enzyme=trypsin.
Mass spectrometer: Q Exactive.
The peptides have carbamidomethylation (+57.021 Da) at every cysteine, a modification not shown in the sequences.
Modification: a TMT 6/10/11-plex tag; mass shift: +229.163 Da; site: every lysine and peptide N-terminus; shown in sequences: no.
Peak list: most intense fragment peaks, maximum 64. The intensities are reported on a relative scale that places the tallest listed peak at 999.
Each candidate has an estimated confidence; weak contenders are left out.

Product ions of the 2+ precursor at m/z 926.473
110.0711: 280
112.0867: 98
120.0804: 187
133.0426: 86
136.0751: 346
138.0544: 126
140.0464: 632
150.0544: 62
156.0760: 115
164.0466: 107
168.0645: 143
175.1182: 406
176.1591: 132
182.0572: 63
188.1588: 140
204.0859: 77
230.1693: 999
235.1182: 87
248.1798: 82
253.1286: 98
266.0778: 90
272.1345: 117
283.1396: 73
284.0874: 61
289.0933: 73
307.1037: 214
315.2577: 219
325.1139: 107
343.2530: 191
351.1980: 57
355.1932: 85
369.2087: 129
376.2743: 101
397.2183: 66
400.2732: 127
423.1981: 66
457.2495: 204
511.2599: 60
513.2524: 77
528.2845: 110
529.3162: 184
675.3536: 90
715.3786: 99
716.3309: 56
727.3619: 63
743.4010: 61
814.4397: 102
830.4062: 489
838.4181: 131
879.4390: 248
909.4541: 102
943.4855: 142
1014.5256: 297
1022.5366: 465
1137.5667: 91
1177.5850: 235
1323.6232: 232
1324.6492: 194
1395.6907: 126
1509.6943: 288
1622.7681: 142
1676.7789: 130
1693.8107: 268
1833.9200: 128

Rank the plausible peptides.
LGEGEN[Deamidated]LAYFAPANR, probability 99%

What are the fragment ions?
112.0867 imm R-NH3 | 120.0804 imm F | 136.0751 imm Y | 175.1182 y1+ | 230.1693 whole tag | 272.1345 y2-NH3+ | 283.1396 int. PAN | 315.2577 a1+ | 343.2530 b1+ | 400.2732 b2+ | 457.2495 y4+ | 511.2599 y5-NH3+ | 528.2845 y5+ | 529.3162 b3+ | 675.3536 y6+ | 715.3786 b5+ | 830.4062 b6+ | 838.4181 y7+ | 909.4541 y8+ | 943.4855 b7+ | 1014.5256 b8+ | 1022.5366 y9+ | 1137.5667 y10+ | 1177.5850 b9+ | 1323.6232 y12+ | 1324.6492 b10+ | 1395.6907 b11+ | 1509.6943 y14+